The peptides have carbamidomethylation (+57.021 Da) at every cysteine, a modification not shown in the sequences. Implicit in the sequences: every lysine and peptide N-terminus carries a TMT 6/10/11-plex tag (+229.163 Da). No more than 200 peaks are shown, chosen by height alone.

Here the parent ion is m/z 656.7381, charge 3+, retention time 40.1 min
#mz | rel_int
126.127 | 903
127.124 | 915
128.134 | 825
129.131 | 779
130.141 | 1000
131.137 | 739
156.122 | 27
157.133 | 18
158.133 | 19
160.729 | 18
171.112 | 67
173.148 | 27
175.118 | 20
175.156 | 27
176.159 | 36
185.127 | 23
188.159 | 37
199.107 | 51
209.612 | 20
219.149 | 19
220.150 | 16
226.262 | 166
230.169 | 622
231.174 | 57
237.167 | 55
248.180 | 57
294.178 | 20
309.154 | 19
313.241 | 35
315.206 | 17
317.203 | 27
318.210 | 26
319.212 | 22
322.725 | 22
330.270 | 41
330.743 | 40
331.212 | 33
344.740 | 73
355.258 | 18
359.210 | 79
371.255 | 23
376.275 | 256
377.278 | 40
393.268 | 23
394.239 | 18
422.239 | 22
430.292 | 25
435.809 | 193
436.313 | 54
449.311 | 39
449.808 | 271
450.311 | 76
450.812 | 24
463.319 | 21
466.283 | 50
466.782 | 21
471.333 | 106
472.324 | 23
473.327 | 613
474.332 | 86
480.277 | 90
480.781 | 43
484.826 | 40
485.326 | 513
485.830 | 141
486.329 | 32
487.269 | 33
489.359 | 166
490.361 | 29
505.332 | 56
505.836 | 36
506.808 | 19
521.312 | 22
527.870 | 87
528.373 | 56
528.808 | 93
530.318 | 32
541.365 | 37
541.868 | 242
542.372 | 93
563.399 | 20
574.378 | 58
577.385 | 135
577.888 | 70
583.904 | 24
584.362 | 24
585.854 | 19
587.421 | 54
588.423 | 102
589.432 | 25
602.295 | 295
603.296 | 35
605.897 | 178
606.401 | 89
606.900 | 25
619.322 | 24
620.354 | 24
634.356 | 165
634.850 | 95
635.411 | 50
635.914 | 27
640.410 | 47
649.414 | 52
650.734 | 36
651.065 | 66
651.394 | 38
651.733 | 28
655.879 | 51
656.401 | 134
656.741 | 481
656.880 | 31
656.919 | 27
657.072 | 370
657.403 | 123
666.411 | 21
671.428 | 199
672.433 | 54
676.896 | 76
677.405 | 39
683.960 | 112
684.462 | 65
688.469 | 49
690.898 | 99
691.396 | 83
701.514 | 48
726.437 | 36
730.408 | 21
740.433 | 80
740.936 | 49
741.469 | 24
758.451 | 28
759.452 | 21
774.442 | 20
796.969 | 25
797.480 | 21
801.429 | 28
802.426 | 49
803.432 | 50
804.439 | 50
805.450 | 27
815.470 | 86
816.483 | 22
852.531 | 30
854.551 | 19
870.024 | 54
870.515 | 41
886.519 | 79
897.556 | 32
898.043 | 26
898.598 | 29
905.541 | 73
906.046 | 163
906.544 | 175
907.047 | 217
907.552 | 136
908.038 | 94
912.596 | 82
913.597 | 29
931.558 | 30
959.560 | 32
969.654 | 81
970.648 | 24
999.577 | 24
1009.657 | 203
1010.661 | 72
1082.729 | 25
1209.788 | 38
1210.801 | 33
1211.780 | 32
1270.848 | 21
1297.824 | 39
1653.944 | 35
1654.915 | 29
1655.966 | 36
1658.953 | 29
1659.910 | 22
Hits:
- EQDKPPNLVLK, probability 0.99
Mods: only the fixed ones | Formula: C81[13C]12H157N18[15N]3O24 | Calculated monoisotopic mass: 1967.2024 Da | Matched intensity: 55% | Backbone bonds with an ion: 9 of 10 | From protein: Peptidyl-prolyl cis-trans isomerase-like 4 (PPIL4, Q8WUA2) | Location: 342-352 | Protein's organism: Homo sapiens | Observed mass: 1967.192 Da
Peak annotations:
y1: 376.275
y2: 489.359
y3: 588.423
y4: 701.514
y6: 912.596
y7: 1009.657
y7^2: 505.332
y8^2: 683.960
y9^2: 741.469
b1: 359.210
b2: 487.269
b3: 602.295
b4: 959.560
b4^2: 480.277
b5^2: 528.808
b7^2: 634.356
b8^2: 690.898
b9^2: 740.433
b10^2: 796.969
y2-NH3: 472.324
a1: 331.212
a4: 931.558
precursor-H2O^3: 650.734
precursor-NH3^3: 651.065
precursor^3: 656.741
PPN internal: 309.154
PPNL internal: 422.239
KPPN internal: 666.411
cleaved tag: 230.169
reporter: 126.127
reporter: 127.124
reporter: 128.134
reporter: 129.131
reporter: 130.141
reporter: 131.137
cleaved tag iso1: 231.174
y1 iso1: 377.278
b4^2 iso1: 480.781
y2 iso1: 490.361
y7^2 iso1: 505.836
b3 iso1: 603.296
precursor-NH3^3 iso1: 651.394
precursor-NH3^3 iso2: 651.733
precursor^3 iso1: 657.072
precursor^3 iso2: 657.403
y8^2 iso1: 684.462
b8^2 iso1: 691.396
b9^2 iso1: 740.936
y6 iso1: 913.597
y7 iso1: 1010.661

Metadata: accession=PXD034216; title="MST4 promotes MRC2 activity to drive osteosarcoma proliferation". Biological source: Homo sapiens. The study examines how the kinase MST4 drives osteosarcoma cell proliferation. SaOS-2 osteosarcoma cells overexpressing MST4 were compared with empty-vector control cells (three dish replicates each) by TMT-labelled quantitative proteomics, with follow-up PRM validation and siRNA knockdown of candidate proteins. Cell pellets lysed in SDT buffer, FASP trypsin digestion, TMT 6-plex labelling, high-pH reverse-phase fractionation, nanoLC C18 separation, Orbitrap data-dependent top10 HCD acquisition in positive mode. Experimental condition: strain: SaOS-2; material: osteosarcoma cells; tmt mix: MST4 overexpression and empty vector control, three replicates each. The proteins were cleaved with trypsin. Precursors were fragmented using HCD; instrument: Orbitrap Fusion.